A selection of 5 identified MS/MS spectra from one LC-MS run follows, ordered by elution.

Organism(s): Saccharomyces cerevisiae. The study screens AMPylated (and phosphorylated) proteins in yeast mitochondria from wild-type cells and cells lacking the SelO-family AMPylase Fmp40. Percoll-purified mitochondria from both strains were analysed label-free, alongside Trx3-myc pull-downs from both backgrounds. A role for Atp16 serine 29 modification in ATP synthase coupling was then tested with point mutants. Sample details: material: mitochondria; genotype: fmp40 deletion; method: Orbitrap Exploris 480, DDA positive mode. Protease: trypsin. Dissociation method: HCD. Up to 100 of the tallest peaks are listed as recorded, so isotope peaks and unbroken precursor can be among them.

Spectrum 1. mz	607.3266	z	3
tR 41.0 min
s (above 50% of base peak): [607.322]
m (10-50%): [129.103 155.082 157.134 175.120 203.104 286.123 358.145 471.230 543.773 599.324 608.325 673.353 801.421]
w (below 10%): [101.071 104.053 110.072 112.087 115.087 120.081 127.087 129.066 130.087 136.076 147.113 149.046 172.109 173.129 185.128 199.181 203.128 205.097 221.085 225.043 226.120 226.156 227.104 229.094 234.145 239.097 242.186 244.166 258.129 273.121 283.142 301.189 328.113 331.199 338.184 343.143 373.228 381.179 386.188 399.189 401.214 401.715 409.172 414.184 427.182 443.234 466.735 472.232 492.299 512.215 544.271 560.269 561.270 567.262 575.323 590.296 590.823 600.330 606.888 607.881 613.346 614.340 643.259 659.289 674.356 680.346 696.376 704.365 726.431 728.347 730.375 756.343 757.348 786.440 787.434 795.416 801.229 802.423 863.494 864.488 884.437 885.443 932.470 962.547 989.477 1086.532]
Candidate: AINNNIM(+15.99)AVHIPNNLR
Probability correct: 90%
Other candidates: none
Calculated monoisotopic mass: 1818.9523 Da
Matched intensity: 9%
Residues the ladder does not order: A1-I2, N3-I6, M7-A8, P12-L15
Peaks accounted for:
157.134 → a2
175.120 → y1
613.346 → y5
104.053 → M immonium
863.494 → y7
110.072 → H immonium
726.431 → y6
185.128 → b2
962.547 → y8
112.087 → R-NH3 immonium
590.823 → y10^2

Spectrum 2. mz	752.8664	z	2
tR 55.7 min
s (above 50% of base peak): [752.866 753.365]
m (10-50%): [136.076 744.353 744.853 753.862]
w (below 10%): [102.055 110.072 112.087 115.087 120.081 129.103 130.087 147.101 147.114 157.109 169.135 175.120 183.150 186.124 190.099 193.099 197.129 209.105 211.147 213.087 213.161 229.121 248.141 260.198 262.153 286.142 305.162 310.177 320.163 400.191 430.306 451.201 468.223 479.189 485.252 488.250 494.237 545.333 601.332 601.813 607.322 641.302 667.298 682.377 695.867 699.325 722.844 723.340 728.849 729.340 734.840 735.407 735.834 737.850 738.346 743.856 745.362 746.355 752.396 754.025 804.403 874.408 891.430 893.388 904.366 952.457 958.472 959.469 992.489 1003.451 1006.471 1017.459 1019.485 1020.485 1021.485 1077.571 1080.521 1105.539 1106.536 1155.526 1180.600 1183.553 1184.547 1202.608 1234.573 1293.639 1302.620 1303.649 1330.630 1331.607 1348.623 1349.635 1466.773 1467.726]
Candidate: RNEFGSLSEYFR
Probability correct: 99%
Other candidates: none
Calculated monoisotopic mass: 1503.7106 Da
Matched intensity: 72%
Residues the ladder does not order: G5-L7
Peaks accounted for:
752.866 → precursor^2
753.365 → precursor^2 M+1
744.353 → precursor-NH3^2
753.862 → precursor^2 M+2
136.076 → Y immonium
744.853 → precursor-NH3^2 M+1
175.120 → y1
743.856 → precursor-H2O^2
120.081 → F immonium
1020.485 → b9
1021.485 → b9 M+1
1348.623 → y11
485.252 → y3
1105.539 → y9
305.162 → y2-NH3
1183.553 → b10
102.055 → E immonium
1302.620 → a11
958.472 → y8
157.109 → y1-H2O
1349.635 → y11 M+1
1330.630 → b11
112.087 → R-NH3 immonium
1106.536 → y9 M+1
1331.607 → y11-NH3
1184.547 → b10 M+1
891.430 → b8
992.489 → a9
1234.573 → y10
468.223 → y3-NH3
959.469 → y8 M+1
1003.451 → b9-NH3
804.403 → b7
874.408 → b8-NH3
400.191 → b3

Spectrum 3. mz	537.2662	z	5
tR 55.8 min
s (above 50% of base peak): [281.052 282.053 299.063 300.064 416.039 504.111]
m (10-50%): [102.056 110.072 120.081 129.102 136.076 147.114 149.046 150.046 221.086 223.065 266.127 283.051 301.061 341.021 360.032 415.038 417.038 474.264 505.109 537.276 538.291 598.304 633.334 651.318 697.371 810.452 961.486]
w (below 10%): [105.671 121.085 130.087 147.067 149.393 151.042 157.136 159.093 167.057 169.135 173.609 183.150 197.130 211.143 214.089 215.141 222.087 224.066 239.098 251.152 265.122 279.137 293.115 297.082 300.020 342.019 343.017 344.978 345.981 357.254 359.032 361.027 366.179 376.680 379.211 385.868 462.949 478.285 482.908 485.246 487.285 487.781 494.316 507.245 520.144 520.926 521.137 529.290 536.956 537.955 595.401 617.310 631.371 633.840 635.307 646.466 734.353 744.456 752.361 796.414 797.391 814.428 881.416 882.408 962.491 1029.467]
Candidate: VEHGDLTEFM(+15.99)EIYETQLHHPIK
Probability correct: 99%
Other candidates: none
Calculated monoisotopic mass: 2681.2796 Da
Matched intensity: 16%
Residues the ladder does not order: V1-H3, G4-L6, F9-I12, Y13-E14, T15-Q16, P20-I21
Peaks accounted for:
120.081 → F immonium
136.076 → Y immonium
110.072 → H immonium
129.102 → y1-H2O
633.334 → y10^2
147.114 → y1
651.318 → b6
102.056 → E immonium
633.840 → y10^2 M+1
357.254 → y3
881.416 → b8
487.285 → y8^2
121.085 → F immonium M+1
744.456 → y6
734.353 → b7-H2O
366.179 → b3
631.371 → y5
130.087 → y1-NH3
752.361 → b7
494.316 → y4
478.285 → y8-H2O^2
376.680 → b7^2

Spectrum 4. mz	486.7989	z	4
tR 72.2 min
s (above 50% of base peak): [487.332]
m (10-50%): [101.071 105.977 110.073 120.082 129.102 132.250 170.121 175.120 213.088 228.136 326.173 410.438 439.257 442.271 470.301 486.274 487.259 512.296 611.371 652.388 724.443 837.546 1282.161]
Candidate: KDVVVQLPDILIVHLSR
Probability correct: 90%
Other candidates: none
Calculated monoisotopic mass: 1943.1568 Da
Matched intensity: 49%
Residues the ladder does not order: K1-V4, V5-I10, H14-S16
Peaks accounted for:
611.371 → y5
213.088 → int PD
837.546 → y7
326.173 → b3-NH3
110.073 → H immonium
439.257 → int LPDI
228.136 → int VQ
512.296 → y4
724.443 → y6
101.071 → Q immonium
442.271 → b4
175.120 → y1

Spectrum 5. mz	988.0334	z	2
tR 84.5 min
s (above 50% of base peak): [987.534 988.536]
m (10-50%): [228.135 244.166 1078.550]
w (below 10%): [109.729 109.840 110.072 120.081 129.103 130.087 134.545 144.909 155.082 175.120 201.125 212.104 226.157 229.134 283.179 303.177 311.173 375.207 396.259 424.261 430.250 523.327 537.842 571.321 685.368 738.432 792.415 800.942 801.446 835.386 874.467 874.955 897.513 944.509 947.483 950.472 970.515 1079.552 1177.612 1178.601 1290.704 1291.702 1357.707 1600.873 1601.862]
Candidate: LNFPGGVLVGASAGFMNVPK
Probability correct: 90%
Other candidates: none
Calculated monoisotopic mass: 1974.0397 Da
Matched intensity: 38%
Residues the ladder does not order: L1-N2, P4-V7, G10-A11, S12-A13, G14-V18, P19-K20
Peaks accounted for:
1078.550 → y11
228.135 → b2
244.166 → y2
424.261 → int PGGVL
311.173 → int NVP
1177.612 → y12
1290.704 → y13
1079.552 → y11 M+1
523.327 → int PGGVLV
1291.702 → y13 M+1
120.081 → F immonium
800.942 → y17^2
950.472 → y9
375.207 → b3
1600.873 → y17
129.103 → y1-H2O
212.104 → int PGG
801.446 → y17^2 M+1
685.368 → b7
792.415 → y7
155.082 → int PG
874.467 → y18^2
226.157 → y2-H2O
897.513 → b9
130.087 → y1-NH3